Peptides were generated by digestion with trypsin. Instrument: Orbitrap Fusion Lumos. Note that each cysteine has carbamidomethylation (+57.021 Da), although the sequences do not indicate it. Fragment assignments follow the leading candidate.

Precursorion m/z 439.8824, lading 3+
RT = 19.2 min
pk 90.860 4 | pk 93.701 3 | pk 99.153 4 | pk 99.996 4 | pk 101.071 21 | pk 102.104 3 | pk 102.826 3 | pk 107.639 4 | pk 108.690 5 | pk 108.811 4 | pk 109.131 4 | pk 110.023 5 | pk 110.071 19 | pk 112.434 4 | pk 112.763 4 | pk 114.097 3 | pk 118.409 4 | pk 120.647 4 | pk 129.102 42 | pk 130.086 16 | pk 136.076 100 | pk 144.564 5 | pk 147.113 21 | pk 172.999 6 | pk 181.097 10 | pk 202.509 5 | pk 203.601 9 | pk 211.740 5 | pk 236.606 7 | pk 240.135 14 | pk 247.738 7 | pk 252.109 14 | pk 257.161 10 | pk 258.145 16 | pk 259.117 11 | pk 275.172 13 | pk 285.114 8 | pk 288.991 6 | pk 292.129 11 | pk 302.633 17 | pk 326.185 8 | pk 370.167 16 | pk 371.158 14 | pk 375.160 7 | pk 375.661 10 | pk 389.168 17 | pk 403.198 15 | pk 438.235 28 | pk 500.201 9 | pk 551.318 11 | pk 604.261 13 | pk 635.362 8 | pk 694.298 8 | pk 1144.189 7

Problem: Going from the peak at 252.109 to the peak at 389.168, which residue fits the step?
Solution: The residue matching the gap of 137.059 is histidine (H), residue mass 137.059.

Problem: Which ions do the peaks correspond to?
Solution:
mz,ion
101.071,imm(Q)
110.071,imm(H)
129.102,y1-H2O
130.086,y1-NH3
136.076,imm(Y)
147.113,y1
252.109,b2
257.161,y2-H2O
258.145,y2-NH3
259.117,b4++
275.172,y2
292.129,int. YQ
302.633,b5++
371.158,b3-H2O
375.160,b6-H2O++
389.168,b3
438.235,y3
500.201,b4-NH3
551.318,y4
604.261,b5

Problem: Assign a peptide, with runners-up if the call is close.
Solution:
- NHHQSYLYQK (prob. 99%)